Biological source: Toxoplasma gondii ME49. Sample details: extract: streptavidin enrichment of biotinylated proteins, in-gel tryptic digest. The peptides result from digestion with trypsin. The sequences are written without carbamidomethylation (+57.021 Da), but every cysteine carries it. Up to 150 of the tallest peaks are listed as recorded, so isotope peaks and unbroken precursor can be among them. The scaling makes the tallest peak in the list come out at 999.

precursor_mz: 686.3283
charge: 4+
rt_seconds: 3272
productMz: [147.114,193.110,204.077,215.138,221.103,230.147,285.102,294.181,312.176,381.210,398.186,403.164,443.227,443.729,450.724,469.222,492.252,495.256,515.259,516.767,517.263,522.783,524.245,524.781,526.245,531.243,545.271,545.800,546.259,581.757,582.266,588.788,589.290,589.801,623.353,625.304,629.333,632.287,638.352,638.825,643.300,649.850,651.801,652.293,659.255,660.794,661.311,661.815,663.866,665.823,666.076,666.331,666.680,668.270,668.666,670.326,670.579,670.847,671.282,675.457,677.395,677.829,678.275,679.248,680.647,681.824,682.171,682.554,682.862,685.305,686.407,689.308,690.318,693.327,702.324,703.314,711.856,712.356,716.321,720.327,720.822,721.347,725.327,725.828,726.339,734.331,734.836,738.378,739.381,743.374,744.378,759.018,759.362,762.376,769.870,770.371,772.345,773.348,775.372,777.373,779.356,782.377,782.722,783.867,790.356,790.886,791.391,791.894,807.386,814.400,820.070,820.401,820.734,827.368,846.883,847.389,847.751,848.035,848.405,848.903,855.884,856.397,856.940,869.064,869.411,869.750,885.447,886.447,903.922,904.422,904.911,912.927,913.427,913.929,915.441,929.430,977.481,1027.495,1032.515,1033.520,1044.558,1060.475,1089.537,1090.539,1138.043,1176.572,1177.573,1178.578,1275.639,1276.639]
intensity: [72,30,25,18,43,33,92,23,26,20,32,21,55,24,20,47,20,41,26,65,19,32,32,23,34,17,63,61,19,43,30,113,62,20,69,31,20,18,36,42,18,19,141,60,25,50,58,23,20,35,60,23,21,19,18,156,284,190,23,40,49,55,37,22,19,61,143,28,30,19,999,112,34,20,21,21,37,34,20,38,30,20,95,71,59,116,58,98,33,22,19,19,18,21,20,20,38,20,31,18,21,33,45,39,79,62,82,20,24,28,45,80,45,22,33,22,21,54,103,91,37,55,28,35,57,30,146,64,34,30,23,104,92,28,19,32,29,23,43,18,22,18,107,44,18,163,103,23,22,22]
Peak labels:
y(1)+ +K	147.114
y(2)+ +F	294.181
y(3)+ +S	381.210
y(4)+ +N	495.256
y(5)+ +K	623.353
y(5)++	312.176
y(6)+ +D	738.378
y(7)+ +F	885.447
y(7)++	443.227
y(8)+ +F	1032.515
y(8)++	516.767
y(9)+ +G	1089.537
y(9)++	545.271
y(10)+ +S	1176.572
y(10)++	588.788
y(11)+ +V	1275.639
y(12)++ +F	711.856
y(13)++ +T	762.376
y(14)++ +G	790.886
y(15)++ +D	848.405
y(16)++ +E	912.927
y(18)++ +TK	1027.495
y(21)+++ +AGY	782.377
y(22)+++ +L	820.070
b(2)+ +HM[Oxidation]	285.102
b(3)+ +L	398.186
b(4)+ +A	469.222
b(5)+ +G	526.245
b(6)+ +Y	689.308
b(7)+ +T	790.356
b(9)++ +KE	524.245
b(12)++ +DGT	660.794
b(13)++ +F	734.331
b(14)++ +V	783.867
b(17)++ +SGF	929.430
b(19)++ +FD	1060.475
y(6)-NH3+	721.347
y(16)-H2O++	903.922
b(2)-CH4SO+	221.103
b(7)-H2O+	772.345
b(8)-H2O++	450.724
b(13)-H2O++	725.327
b(16)-H2O++	846.883
a(6)+	661.311
p-CH4SO++++	670.326
p-H2O++++	681.824
y(7)++ isotope	443.729
y(10)++ isotope	589.290
p-CH4SO++++ isotope	670.579
y(12)++ isotope	712.356
b(13)-H2O++ isotope	725.828
b(13)++ isotope	734.836
y(6)+ isotope	739.381
b(7)-H2O+ isotope	773.348
y(14)++ isotope	791.391
y(14)++ 2nd isotope	791.894
y(22)+++ isotope	820.401
y(22)+++ 2nd isotope	820.734
b(16)-H2O++ isotope	847.389
y(15)++ isotope	848.903
y(7)+ isotope	886.447
y(16)-H2O++ isotope	904.422
y(16)++ isotope	913.427
y(16)++ 2nd isotope	913.929
y(8)+ isotope	1033.520
y(9)+ isotope	1090.539
y(10)+ isotope	1177.573
y(10)+ 2nd isotope	1178.578
y(11)+ isotope	1276.639
ID: HM[Oxidation]LAGYTKEDGTFVSGFFDKNSFK - 99%
Mods: oxidation on M2
Molecular formula: C125H180N30O38S
Theoretical neutral mass: 2741.2796 Da
Explained intensity: 53%
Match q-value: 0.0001
Organism: Toxoplasma gondii
Neutral mass: 2741.284 Da
Order not fixed by the main ion series: H1-M2